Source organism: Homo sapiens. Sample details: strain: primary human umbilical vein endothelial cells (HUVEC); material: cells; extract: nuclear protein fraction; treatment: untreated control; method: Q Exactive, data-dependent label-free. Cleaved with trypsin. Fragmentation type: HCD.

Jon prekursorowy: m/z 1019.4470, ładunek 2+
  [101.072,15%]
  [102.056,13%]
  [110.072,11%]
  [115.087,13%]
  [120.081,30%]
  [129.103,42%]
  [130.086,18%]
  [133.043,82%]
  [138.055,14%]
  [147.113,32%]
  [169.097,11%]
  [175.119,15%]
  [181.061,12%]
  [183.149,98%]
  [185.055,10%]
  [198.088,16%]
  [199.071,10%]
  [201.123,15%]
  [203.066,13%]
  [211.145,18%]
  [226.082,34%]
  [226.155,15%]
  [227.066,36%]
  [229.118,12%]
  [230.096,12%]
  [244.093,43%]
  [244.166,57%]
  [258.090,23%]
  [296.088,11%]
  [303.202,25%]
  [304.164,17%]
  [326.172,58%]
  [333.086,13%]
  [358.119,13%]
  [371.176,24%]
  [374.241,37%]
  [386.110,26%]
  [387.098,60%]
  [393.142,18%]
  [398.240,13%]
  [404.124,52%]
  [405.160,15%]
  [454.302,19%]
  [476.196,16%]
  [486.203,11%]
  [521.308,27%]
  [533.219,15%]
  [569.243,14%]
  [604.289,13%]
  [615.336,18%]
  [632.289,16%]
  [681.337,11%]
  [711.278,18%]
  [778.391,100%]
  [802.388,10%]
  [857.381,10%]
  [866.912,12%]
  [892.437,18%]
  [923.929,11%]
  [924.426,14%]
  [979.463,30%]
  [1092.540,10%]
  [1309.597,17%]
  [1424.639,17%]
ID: QDC[+57.0215]PIDGC[+57.0215]LSNPC[+57.0215]FAGVK (0.99)
Formula: C84H132N24O29S3
Calculated monoisotopic mass: 2036.8754 Da
Mass error: +2.0 ppm
Backbone bonds with an ion: 13 of 17
From protein: Thrombospondin-1 (THBS1, P07996)
Protein positions: 544-561
Species: Homo sapiens
Neutral mass: 2036.879 Da
Residues whose order the peaks leave open: Q1-D2, P4-I5, G7-C8, G16-V17
Ion assignments: y1 147.113 | y3 303.202 | y4 374.241 | y5 521.308 | y6 681.337 | y7 778.391 | y8 892.437 | y9 979.463 | y10 1092.540 | y12 1309.597 | y13 1424.639 | b2 244.093 | b3 404.124 | y1-18 129.103 | y1-17 130.086 | b2-18 226.082 | b2-17 227.066 | b3-18 386.110 | b3-17 387.098 | b6-18 711.278 | a1 101.072 | int PI-28 183.149 | int LS 201.123 | int PI 211.145 | int ID 229.118 | int C[+57.0215]P-28 230.096 | int C[+57.0215]P 258.090 | int PID 326.172 | int DGC[+57.0215] 333.086 | int C[+57.0215]PI 371.176 | int PC[+57.0215]F 405.160 | int PC[+57.0215]FA 476.196 | int DC[+57.0215]PI 486.203 | int PC[+57.0215]FAG 533.219 | int PC[+57.0215]FAGV 632.289 | F immonium 120.081 | C(cam) immonium 133.043